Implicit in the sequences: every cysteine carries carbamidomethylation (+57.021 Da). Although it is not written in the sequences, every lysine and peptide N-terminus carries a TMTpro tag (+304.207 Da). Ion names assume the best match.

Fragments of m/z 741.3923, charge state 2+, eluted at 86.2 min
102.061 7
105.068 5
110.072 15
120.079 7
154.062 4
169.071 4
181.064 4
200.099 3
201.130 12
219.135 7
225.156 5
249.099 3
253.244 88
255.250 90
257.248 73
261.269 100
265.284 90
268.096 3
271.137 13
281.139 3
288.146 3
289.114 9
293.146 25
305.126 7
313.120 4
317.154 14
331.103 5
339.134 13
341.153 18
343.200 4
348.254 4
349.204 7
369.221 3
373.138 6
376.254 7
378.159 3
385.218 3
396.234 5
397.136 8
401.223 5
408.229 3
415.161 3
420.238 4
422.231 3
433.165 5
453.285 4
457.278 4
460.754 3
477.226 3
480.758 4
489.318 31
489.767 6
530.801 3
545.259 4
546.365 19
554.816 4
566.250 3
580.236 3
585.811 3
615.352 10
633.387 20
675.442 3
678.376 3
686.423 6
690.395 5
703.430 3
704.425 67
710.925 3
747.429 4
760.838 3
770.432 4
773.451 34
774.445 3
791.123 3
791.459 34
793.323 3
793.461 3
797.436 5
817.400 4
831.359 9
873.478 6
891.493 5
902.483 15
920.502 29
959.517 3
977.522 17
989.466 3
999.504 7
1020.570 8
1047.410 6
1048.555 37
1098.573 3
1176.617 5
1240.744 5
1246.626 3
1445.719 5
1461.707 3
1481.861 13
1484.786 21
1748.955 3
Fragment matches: 219.135 y2 +SL; 376.254 b1 +A; 546.365 b3 +IG; 633.387 b4 +S; 704.425 b5 +A; 791.459 b6 +S; 920.502 b7 +E; 977.522 b8 +G; 1048.555 b9 +A; 1176.617 b10 +Q; 545.259 y6-NH3; 686.423 b5-H2O; 773.451 b6-H2O; 902.483 b7-H2O; 959.517 b8-H2O; 1246.626 b11-NH3; 348.254 a1; 1020.570 a9
Peptide candidates:
- AIGSASEGAQSSL, probability 0.99
Theoretical neutral mass: 1480.7694 Da
Error: +0.4 ppm
Share of listed intensity explained: 26%
Bond coverage: 10 of 12
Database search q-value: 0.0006
Residues the ladder does not order: I2-G3, S12-L13

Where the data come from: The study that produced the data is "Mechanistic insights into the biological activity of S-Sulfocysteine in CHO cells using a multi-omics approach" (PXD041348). The sample was prepared from Cricetulus griseus. Sample details: run type: fraction series; strain: CHO-K1 GS; material: cells; extract: tryptic peptides, high pH reversed-phase fraction; fraction: fraction 1. Enzymatic digestion was performed using trypsin. Source instrument: timsTOF Pro.